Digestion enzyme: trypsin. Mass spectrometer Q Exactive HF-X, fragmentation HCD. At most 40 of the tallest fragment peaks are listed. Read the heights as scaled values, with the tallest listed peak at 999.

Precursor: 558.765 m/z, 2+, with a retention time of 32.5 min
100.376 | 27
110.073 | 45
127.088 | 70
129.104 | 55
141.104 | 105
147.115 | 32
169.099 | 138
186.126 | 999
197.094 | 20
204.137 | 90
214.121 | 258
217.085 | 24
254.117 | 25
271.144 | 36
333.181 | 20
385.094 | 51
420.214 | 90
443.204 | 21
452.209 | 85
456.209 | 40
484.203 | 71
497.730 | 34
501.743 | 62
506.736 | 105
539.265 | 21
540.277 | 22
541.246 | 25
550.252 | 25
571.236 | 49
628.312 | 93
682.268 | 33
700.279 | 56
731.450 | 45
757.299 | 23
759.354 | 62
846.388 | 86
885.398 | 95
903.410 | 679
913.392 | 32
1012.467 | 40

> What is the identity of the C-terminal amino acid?
K = lysine.

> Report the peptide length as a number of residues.
Number of residues: 11.

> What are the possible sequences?
NVGSMAHSEGK (confidence 99%)

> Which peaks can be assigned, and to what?
110.073  immonium H
129.104  y1-H2O
147.115  y1
186.126  a2
197.094  b2-NH3
204.137  y2
214.121  b2
217.085  internal-SE
254.117  b3-NH3
271.144  b3
333.181  y3
420.214  y4
443.204  y9-H2O 2+
452.209  y9 2+
501.743  y10 2+
539.265  y5-H2O
550.252  precursor-NH3 2+
628.312  y6
759.354  y7
846.388  y8
885.398  y9-H2O
903.410  y9
913.392  b9

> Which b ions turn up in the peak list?
b2, b3 and b9.